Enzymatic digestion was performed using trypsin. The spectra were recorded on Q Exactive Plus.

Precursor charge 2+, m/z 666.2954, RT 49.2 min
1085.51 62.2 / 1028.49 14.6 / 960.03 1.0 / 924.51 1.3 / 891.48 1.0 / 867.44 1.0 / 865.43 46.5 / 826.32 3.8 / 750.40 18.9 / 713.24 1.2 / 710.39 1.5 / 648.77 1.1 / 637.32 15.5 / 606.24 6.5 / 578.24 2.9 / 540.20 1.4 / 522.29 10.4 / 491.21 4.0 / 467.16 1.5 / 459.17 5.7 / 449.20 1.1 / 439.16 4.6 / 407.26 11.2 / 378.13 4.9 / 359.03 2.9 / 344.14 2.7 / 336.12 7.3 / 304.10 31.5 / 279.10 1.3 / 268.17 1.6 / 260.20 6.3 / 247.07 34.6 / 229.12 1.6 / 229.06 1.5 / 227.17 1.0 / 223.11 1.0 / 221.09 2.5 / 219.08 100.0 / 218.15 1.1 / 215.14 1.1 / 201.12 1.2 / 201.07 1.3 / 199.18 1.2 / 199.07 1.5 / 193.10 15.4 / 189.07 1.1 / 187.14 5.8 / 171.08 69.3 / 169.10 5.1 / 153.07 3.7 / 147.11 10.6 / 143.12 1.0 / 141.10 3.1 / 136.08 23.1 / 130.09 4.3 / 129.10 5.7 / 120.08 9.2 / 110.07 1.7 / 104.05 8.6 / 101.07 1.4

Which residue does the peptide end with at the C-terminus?
Lysine, K.

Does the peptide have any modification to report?
No, there is none to report.

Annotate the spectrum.
147.11 (y1); 260.20 (y2); 407.26 (y3); 522.29 (y4); 637.32 (y5); 750.40 (y6); 865.43 (y7); 1028.49 (y8); 1085.51 (y9); 247.07 (b2); 304.10 (b3); 467.16 (b4); 129.10 (y1-H2O); 130.09 (y1-NH3); 229.06 (b2-H2O); 219.08 (a2); 439.16 (a4); 189.07 (int. MG); 193.10 (int. GY-CO); 201.12 (int. DI-CO); 221.09 (int. GY); 229.12 (int. DI); 279.10 (int. YD); 336.12 (int. GYD); 344.14 (int. DID); 378.13 (int. DDF); 449.20 (int. GYDI); 459.17 (int. DIDD); 491.21 (int. IDDF); 104.05 (immonium M); 120.08 (immonium F); 136.08 (immonium Y)

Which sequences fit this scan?
DMGYDIDDFLK
Confidence in the match: high

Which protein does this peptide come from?
alpha-glucosidase (NEZAVI_LOCUS11507, A0A9P0MRX4), residues 87 to 97.

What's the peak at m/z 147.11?
The peak at m/z 147.11 is the ion y1, which here means the last residue (K), charge 1+.

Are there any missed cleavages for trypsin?
Zero missed sites.